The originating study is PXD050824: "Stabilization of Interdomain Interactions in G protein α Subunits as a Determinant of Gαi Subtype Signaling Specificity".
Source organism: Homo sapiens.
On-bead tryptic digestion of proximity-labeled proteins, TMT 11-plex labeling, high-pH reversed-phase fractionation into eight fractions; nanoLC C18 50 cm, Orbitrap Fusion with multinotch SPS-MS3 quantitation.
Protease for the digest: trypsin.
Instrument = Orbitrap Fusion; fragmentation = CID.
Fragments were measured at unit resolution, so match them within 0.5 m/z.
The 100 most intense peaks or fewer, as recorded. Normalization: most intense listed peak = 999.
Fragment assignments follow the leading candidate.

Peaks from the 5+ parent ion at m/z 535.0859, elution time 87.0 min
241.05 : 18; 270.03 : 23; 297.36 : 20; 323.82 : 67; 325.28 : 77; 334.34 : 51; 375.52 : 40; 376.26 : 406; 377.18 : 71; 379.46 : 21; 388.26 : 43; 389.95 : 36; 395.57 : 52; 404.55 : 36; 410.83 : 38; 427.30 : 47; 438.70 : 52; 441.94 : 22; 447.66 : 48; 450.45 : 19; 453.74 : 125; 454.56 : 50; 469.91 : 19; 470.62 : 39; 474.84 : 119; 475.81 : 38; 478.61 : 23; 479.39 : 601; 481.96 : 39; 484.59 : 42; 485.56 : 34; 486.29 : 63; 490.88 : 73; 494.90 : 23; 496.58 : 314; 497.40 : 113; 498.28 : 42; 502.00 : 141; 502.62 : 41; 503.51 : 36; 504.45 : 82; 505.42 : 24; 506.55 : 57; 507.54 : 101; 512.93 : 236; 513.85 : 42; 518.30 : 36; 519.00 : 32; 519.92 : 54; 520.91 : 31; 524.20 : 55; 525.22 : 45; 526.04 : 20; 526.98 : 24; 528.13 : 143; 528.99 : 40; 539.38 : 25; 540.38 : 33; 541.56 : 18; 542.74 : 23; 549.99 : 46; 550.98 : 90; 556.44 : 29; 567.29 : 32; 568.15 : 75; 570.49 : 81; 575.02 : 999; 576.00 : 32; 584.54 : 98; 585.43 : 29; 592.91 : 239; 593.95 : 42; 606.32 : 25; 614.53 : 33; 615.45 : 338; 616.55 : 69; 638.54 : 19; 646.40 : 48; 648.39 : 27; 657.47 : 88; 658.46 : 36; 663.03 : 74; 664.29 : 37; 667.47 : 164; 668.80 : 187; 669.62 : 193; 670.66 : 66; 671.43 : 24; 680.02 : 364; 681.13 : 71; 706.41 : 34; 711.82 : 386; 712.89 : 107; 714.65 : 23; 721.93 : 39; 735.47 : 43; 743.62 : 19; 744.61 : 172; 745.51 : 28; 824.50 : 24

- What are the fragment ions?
  376.26,y1 +K(tmt)
539.38,y2 +Y
667.47,y3 +Q
512.93,y4++ +K(tmt)
592.91,y5++ +C(cam)
657.47,y6++ +E
507.54,b7++
550.98,b8++ +S
615.45,b9++ +E
680.02,b10++ +E
744.61,b11++ +E
711.82,b14+++ +C(cam)K(tmt)Q
377.18,y1 isotope

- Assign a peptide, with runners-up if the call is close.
  (tmt)-IIHEAGYSEEEC(cam)K(tmt)QYK(tmt)
Match confidence: 0.98
Other possibilities: n/a

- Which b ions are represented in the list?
  b7, b8, b9, b10, b11 and b14.